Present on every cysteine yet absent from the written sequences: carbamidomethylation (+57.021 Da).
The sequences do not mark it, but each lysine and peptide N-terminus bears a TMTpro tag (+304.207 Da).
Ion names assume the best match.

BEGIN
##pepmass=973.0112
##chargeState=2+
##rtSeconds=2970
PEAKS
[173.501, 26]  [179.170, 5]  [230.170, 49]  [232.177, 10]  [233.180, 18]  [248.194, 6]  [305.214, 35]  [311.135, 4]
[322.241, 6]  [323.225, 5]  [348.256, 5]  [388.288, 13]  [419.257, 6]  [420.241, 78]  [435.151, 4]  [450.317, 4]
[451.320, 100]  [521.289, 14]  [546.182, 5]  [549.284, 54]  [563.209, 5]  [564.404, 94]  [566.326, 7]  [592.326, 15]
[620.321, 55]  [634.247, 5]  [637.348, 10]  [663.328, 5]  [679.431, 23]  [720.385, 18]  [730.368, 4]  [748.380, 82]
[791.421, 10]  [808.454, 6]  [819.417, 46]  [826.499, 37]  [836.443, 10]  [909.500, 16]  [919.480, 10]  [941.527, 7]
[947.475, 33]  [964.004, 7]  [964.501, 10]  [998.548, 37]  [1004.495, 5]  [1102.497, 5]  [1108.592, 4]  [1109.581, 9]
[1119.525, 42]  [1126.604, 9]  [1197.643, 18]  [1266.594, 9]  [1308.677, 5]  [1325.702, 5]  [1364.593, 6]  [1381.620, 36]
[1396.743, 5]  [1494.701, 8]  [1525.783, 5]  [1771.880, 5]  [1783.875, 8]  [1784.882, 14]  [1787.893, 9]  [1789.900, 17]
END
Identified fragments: 451.32 -> y1, 564.40 -> y2, 679.43 -> y3, 826.50 -> y4, 941.53 -> y5, 998.55 -> y6, 1126.60 -> y7, 1197.64 -> y8, 1325.70 -> y9, 1396.74 -> y10, 1525.78 -> y11, 420.24 -> b1, 549.28 -> b2, 620.32 -> b3, 748.38 -> b4, 819.42 -> b5, 947.48 -> b6, 1004.50 -> b7, 1119.53 -> b8, 1266.59 -> b9, 1381.62 -> b10, 1494.70 -> b11, 1108.59 -> y7-H2O, 1109.58 -> y7-NH3, 1308.68 -> y9-NH3, 730.37 -> b4-H2O, 1102.50 -> b8-NH3, 1364.59 -> b10-NH3, 521.29 -> a2, 592.33 -> a3, 720.39 -> a4, 791.42 -> a5, 919.48 -> a6, 964.00 -> prec-H2O++, 964.50 -> prec-NH3++, 435.15 -> internal GDFD, 305.21 -> tag ion
Possible identities:
#1 DEAQAQGDFDIK (confidence 99%)
Modifications: only the fixed ones | Theoretical neutral mass: 1944.0086 Da | Error: -0.4 ppm | Backbone bonds with an ion: 11 of 11 | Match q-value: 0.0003 | From protein: Tudor domain-containing protein 7 (Tdrd7, Q9R1R4) | Protein's organism: Rattus norvegicus | Precursor neutral mass: 1944.008 Da | Order not fixed by the main ion series: none

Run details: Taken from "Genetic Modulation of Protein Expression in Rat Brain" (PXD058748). Organism of origin: Rattus norvegicus. The sample: material: whole brain. Protease used: trypsin. Spectra were acquired by HCD fragmentation; the instrument was Orbitrap Fusion.